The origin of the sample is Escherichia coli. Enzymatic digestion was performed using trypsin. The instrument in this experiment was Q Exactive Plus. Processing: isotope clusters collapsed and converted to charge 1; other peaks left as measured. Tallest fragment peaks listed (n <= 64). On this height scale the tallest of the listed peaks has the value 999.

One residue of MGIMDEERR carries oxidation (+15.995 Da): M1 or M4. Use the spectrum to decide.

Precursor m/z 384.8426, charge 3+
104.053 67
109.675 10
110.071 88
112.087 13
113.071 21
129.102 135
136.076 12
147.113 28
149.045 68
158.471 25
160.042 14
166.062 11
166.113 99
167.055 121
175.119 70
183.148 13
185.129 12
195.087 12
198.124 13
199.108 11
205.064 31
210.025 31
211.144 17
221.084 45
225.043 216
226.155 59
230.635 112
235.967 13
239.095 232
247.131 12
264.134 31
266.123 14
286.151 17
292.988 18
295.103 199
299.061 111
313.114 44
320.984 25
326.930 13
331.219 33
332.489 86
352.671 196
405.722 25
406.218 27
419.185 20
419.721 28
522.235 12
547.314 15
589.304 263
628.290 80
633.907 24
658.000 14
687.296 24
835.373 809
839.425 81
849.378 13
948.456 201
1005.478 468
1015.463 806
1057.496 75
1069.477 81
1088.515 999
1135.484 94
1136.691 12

It is on M1, making the peptide M[Oxidation]GIMDEERR. The modification must be on M1, not on M4, to fit y(6)+ at 835.373, y(7)+ at 948.456 and y(8)+ at 1005.478.

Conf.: high, 99%
Peak annotations: imm M 104.05; imm R-NH3 112.09; y(2)++ 166.11; y(1)+ 175.12; b(2)+ 205.06; y(3)++ 230.64; y(4)-H2O++ 286.15; y(2)+ 331.22; y(5)++ 352.67; y(4)+ 589.30; y(6)+ 835.37; y(7)+ 948.46; y(8)+ 1005.48